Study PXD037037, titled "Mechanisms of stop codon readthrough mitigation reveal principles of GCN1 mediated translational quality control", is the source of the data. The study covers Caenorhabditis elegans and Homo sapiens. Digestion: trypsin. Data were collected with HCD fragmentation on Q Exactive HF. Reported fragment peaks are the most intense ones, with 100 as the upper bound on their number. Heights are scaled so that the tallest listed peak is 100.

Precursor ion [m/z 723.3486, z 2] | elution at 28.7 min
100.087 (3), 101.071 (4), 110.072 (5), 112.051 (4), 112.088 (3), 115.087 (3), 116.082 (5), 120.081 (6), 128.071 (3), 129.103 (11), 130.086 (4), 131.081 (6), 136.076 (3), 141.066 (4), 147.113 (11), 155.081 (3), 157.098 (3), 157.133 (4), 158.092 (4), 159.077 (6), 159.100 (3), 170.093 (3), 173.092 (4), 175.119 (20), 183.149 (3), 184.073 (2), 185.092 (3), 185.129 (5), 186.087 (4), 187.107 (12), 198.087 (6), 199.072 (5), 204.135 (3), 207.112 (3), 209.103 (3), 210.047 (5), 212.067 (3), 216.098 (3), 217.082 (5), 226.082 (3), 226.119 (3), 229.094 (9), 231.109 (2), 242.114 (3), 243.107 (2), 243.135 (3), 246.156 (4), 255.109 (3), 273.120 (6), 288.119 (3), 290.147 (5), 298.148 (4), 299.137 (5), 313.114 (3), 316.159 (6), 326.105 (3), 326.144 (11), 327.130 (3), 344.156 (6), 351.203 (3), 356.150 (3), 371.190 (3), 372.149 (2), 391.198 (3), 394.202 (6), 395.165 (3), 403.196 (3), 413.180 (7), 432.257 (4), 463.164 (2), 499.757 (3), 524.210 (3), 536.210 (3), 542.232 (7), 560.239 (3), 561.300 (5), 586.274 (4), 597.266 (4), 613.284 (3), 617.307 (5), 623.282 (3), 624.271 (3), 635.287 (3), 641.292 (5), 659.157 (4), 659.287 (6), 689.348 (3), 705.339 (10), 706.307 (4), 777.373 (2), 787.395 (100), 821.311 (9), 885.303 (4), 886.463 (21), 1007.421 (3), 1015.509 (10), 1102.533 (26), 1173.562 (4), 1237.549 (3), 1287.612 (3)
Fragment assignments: y1 +R 175.119 | y2 +A 246.156 | y3 +K[Carboxymethyl] 432.257 | y4 +E 561.300 | y6 +PE 787.395 | y7 +V 886.463 | y8 +E 1015.509 | y9 +S 1102.533 | y10 +A 1173.562 | y12 +GG 1287.612 | b2 +GT 159.077 | b3 +G 216.098 | b4 +G 273.120 | b5 +A 344.156 | b7 +SE 560.239 | y1-NH3 158.092 | b2-H2O 141.066 | b3-H2O 198.087 | b4-H2O 255.109 | b5-H2O 326.144 | b6-H2O 413.180 | b8-H2O 641.292 | a2 131.081 | a5 316.159 | GGA internal 186.087 | SE-H2O internal 199.072 | SE internal 217.082 | ASE internal 288.119 | PEEK[Carboxymethyl]A internal 613.284 | R-NH3 immonium 112.088
Best match: GTGGASEVPEEK[Carboxymethyl]AR
Estimated confidence: moderate